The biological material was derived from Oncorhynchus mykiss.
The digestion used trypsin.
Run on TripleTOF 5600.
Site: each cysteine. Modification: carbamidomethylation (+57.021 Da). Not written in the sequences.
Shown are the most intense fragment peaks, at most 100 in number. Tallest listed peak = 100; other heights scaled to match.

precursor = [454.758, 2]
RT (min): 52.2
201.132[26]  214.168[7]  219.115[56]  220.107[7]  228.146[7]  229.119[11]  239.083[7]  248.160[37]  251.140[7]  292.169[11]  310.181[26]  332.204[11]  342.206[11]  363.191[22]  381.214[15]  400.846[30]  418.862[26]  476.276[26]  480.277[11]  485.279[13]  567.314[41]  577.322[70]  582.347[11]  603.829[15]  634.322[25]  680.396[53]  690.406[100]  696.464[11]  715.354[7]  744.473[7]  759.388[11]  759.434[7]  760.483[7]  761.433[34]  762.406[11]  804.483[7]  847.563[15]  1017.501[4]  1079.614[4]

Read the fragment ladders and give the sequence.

The 2+ precursor ion, m/z 454.758, has neutral mass 907.501 Da.

y ladder (C-terminus first), start = water + proton (19.018):
y2 248.160: +229.142 = possibly K + T
y3 363.191: +115.031 = D
y4 476.276: +113.085 = L/I
y5 577.322: +101.046 = T
y6 690.406: +113.084 = L/I
y7 761.433: +71.027 = A
Last y ion to whole peptide (MH+): 147.08 = F

For the b series, read from the N-terminus and start from a proton (1.007):
b2 219.115: +218.108 = possibly A + F
b? 762.406: +543.291 = an unassigned stretch
Spacing between the final b ion and MH+ minus water: 128.09 = K

b 762.406 plus y 248.160 differs from the neutral mass plus two protons by 101.05 = T

Sequence matched: FALTLDTK (theoretical mass 907.501 Da). The masses do not tell L from I, so that choice is not read from the ladders.

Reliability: 99%
Labelled peaks: 248.160 (y2+), 363.191 (y3+), 476.276 (y4+), 577.322 (y5+), 690.406 (y6+), 761.433 (y7+), 219.115 (b2+), 762.406 (b7+), 229.119 (internal LD)